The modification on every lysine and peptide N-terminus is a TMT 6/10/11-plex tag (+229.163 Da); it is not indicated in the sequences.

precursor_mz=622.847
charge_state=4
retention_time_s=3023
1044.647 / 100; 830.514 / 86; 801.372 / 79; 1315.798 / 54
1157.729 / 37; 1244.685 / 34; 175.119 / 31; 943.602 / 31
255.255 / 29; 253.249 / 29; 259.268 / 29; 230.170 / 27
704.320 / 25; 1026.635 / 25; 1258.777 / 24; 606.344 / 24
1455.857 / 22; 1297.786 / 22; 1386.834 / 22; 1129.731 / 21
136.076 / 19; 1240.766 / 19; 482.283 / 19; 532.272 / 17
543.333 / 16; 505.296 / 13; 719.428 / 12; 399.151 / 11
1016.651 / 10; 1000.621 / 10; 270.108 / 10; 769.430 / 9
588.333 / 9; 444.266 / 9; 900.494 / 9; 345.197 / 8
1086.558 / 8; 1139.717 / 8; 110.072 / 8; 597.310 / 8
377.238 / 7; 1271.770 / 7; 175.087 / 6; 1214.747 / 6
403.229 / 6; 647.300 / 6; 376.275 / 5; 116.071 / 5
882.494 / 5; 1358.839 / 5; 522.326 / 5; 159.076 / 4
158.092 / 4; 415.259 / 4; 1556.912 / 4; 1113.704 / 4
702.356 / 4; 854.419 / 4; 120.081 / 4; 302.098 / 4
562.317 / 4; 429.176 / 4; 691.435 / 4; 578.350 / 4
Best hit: KQDITITGASTLPGDEVER
Estimated confidence: 99%
Mods: only the fixed ones
Molecular formula: C101[13C]8H184N26[15N]2O37
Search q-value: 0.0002
Stretches of unproven order: K1-D3, S10-L12, V17-E18
Identified fragments:
y1 +R 175.119
y3 +VE 403.229
y4 +E 532.272
y5 +D 647.300
y6 +G 704.320
y7 +P 801.372
b3 +KQD 830.514
b4 +I 943.602
b5 +T 1044.647
b6 +I 1157.729
b7 +T 1258.777
b8 +G 1315.798
b9 +A 1386.834
y1-NH3 158.092
b5-H2O 1026.635
b6-H2O 1139.717
b7-H2O 1240.766
b8-H2O 1297.786
b10-H2O 1455.857
b11-H2O 1556.912
a5 1016.651
a6 1129.731
a9 1358.839
precursor²⁺ 1244.685
int TG 159.076
int PGD 270.108
int GDE 302.098
int PGDE 399.151
whole tag 230.170

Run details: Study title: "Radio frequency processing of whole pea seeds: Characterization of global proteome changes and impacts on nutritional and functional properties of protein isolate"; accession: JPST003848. Organism: Lathyrus oleraceus subsp. oleraceus. Sample details: material: seed protein isolate. Proteolysis: trypsin. The instrument in this experiment was Q Exactive.